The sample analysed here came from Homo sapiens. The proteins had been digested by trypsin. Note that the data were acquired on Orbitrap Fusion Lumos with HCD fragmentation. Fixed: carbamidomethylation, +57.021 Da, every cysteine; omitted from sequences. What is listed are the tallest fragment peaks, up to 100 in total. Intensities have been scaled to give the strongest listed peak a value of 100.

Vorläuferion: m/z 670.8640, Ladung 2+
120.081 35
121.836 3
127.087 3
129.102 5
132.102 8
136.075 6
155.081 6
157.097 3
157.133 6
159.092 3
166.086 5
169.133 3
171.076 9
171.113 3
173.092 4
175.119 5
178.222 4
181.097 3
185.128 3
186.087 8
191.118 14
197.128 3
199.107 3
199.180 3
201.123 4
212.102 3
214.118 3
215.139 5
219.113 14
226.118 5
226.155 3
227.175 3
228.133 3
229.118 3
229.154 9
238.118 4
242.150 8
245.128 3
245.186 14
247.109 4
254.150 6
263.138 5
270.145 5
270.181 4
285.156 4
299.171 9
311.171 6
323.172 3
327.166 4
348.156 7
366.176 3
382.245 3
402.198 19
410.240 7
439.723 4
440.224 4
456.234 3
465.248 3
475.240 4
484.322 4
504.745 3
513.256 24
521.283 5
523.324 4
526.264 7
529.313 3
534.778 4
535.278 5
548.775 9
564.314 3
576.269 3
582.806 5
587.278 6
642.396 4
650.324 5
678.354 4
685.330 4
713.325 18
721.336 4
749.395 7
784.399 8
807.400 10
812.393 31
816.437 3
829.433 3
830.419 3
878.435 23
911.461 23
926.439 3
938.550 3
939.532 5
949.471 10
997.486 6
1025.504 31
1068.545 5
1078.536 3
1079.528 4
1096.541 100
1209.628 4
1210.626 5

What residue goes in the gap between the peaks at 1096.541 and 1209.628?
Spacing 113.087 -> leucine or isoleucine (L/I), residue mass 113.084.

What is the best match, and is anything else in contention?
FAEVEHVVNAIL
Conf.: almost certain, 99%

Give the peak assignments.
120.081: immonium F; 132.102: y1; 157.133: internal AI-28; 185.128: internal AI; 186.087: internal NA; 191.118: a2; 201.123: internal EV-28; 214.118: internal VN; 219.113: b2; 227.175: y2-18; 229.118: internal EV; 245.186: y2; 285.156: internal VNA; 299.171: internal NAI; 348.156: b3; 366.176: internal VEH; 456.234: b8^2; 465.248: internal VEHV; 504.745: b9-17^2; 513.256: b9^2; 548.775: b10^2; 576.269: b5; 685.330: a6; 713.325: b6; 784.399: a7; 812.393: b7; 911.461: b8; 1025.504: b9; 1068.545: a10; 1078.536: b10-18; 1096.541: b10; 1209.628: b11; 1210.626: b11 iso1

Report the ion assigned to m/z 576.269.
What appears at m/z 576.269 is b5, namely the first 5 residues (FAEVE), charge 1+.

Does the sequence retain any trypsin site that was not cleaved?
Count: 0.

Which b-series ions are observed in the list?
b2, b3, b5, b6, b7, b8, b9, b10 and b11.